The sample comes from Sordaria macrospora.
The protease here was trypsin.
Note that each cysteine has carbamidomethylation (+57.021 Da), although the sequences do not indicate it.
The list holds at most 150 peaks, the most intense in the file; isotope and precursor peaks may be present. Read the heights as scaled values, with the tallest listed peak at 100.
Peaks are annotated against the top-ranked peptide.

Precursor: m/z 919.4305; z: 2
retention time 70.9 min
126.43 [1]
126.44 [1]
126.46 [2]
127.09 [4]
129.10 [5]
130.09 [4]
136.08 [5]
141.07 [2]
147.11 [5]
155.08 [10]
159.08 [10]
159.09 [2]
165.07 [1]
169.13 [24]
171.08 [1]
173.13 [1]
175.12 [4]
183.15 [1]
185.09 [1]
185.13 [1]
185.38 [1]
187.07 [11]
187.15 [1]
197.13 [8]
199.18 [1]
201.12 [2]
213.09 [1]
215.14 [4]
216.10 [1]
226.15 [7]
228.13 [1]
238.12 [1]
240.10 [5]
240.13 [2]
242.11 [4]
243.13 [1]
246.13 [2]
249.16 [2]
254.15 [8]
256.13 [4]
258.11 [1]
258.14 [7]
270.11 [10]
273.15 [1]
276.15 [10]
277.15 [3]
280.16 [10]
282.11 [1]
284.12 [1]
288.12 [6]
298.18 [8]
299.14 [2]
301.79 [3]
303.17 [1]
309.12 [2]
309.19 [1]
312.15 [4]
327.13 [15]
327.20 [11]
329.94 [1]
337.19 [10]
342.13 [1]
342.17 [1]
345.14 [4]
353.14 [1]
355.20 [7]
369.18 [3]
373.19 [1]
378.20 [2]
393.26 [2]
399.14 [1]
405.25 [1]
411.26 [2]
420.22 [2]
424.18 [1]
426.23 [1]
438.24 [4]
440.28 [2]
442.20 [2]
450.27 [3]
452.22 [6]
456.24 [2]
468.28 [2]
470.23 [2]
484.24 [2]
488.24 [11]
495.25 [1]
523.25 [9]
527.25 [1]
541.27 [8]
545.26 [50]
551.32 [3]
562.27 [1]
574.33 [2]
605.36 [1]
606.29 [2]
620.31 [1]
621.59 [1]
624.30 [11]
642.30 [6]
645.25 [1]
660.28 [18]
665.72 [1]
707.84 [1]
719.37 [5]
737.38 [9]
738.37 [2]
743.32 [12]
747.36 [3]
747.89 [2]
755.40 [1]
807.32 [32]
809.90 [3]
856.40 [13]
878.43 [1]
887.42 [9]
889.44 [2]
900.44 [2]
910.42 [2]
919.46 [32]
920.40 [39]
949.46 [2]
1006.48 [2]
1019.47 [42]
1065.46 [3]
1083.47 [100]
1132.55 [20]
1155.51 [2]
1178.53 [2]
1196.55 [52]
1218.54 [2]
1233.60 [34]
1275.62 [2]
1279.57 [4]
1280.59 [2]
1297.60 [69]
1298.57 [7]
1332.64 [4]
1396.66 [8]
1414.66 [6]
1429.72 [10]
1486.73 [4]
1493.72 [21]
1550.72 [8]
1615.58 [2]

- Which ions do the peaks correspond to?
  {"147.11": "y1 +K", "276.15": "y2 +E", "488.24": "y4 +PD", "545.26": "y5 +G", "660.28": "y6 +D", "807.32": "y7 +M(+15.99)", "1083.47": "y9 +YL", "1196.55": "y10 +I", "1297.60": "y11 +T", "1396.66": "y12 +V", "1493.72": "y13 +P", "747.36": "y13^2", "1550.72": "y14 +G", "187.07": "b2 +DA", "288.12": "b3 +T", "345.14": "b4 +G", "442.20": "b5 +P", "541.27": "b6 +V", "642.30": "b7 +T", "755.40": "b8 +I", "129.10": "y1-H2O", "130.09": "y1-NH3", "258.14": "y2-H2O", "470.23": "y4-H2O", "527.25": "y5-H2O", "743.32": "y7-CH4SO", "856.40": "y8-CH4SO", "1019.47": "y9-CH4SO", "1065.46": "y9-H2O", "1132.55": "y10-CH4SO", "1178.53": "y10-H2O", "1233.60": "y11-CH4SO", "1429.72": "y13-CH4SO", "738.37": "y13-H2O^2", "1486.73": "y14-CH4SO", "270.11": "b3-H2O", "327.13": "b4-H2O", "424.18": "b5-H2O", "523.25": "b6-H2O", "624.30": "b7-H2O", "737.38": "b8-H2O", "900.44": "b9-H2O", "159.08": "a2", "910.42": "precursor-H2O^2", "127.09": "GP-CO internal", "155.08": "GP internal", "169.13": "PV-CO internal", "173.13": "VT-CO internal", "185.09": "PD-CO internal", "197.13": "PV internal", "201.12": "VT internal", "213.09": "PD internal", "215.14": "TI internal", "238.12": "TGP-H2O internal", "249.16": "IY-CO internal", "254.15": "GPV internal", "256.13": "TGP internal", "277.15": "IY internal", "280.16": "PVT-H2O internal", "298.18": "PVT internal", "342.13": "PDE internal", "355.20": "TGPV internal", "378.20": "TIY internal", "411.26": "PVTI internal", "136.08": "Y immonium"}

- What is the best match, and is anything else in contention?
  DATGPVTIYLM(+15.99)DGPDEK - 0.99

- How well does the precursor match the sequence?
  The calculated value is m/z 919.4298, and the resulting error is +0.7 ppm.

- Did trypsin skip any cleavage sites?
  No site was missed.

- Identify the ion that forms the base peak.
  You are looking at y9 at m/z 1083.47, which corresponds to the last 9 residues (YLMDGPDEK), charge 1+.

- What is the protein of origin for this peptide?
  Extracellular matrix protein (SMACR_00234, A0A8S9A129), residues 40 to 56.